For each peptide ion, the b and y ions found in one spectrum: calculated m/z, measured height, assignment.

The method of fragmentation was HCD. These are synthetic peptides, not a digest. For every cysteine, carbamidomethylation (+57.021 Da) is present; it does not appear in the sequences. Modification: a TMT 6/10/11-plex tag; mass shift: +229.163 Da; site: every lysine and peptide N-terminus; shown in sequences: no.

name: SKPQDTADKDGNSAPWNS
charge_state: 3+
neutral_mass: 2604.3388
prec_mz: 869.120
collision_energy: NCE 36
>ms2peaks
106.050  1% <y1+>; 220.093  16% <y2+>; 317.202  8% <b1+>
337.734  18% <b2++>; 386.260  2% <b3++>; 406.172  11% <y3+>
450.289  9% <b4++>; 503.225  63% <y4+>; 507.803  92% <b5++>
558.327  9% <b6++>; 574.262  6% <y5+>; 593.845  9% <b7++>
651.359  36% <b8++>; 674.460  32% <b2+>; 829.988  12% <b9++>
887.501  66% <b10++>; 899.571  4% <b4+>; 916.012  9% <b11++>
973.033  40% <b12++>; 1014.598  39% <b5+>; 1016.549  66% <b13++>
1052.068  100% <b14++>; 1193.634  4% <b16++>; 1301.710  24% <b8+>
1304.643  6% <y10+>
END

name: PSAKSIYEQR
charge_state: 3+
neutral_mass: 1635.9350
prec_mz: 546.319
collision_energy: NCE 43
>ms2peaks
175.119  64% <y1+>; 303.178  100% <y2+>; 414.255  11% <b2+>
421.779  16% <b4++>; 432.220  5% <y3+>; 465.295  55% <b5++>
485.292  7% <b3+>; 521.837  47% <b6++>; 576.832  2% <y7++>
595.283  11% <y4+>; 603.368  28% <b7++>; 612.351  7% <y8++>
655.867  10% <y9++>; 667.890  28% <b8++>; 708.367  6% <y5+>
731.919  11% <b9++>; 795.400  13% <y6+>; 1152.657  3% <y7+>
1310.727  4% <y9+>
END

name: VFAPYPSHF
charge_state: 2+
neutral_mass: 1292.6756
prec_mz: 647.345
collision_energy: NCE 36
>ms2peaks
166.086  1% <y1+>; 303.145  35% <y2+>; 329.239  20% <b1+>
390.177  6% <y3+>; 476.307  36% <b2+>; 487.230  15% <y4+>
547.344  100% <b3+>; 644.397  14% <b4+>; 650.293  2% <y5+>
747.346  3% <y6+>; 807.460  68% <b5+>; 818.383  1% <y7+>
991.545  19% <b7+>
END

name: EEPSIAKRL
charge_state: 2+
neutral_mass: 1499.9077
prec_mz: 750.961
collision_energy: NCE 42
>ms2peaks
288.203  9% <y2+>; 359.213  100% <b1+>; 488.255  82% <b2+>
507.337  31% <y7++>; 571.858  10% <y8++>; 585.308  5% <b3+>
607.363  9% <b7++>; 645.461  4% <y3+>; 672.340  14% <b4+>
685.414  14% <b8++>; 716.498  7% <y4+>; 785.424  11% <b5+>
829.582  4% <y5+>; 856.461  9% <b6+>; 916.614  4% <y6+>
1013.667  58% <y7+>; 1142.709  17% <y8+>; 1213.719  8% <b7+>
END

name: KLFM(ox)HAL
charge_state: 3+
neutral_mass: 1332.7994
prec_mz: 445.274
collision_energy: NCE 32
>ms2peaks
132.102  14% <y1+>; 203.139  18% <y2+>; 294.218  4% <b1++>
340.198  4% <y3+>; 350.760  20% <b2++>; 424.294  100% <b3++>
497.812  92% <b4++>; 566.341  26% <b5++>; 847.581  2% <b3+>
994.616  1% <b4+>
END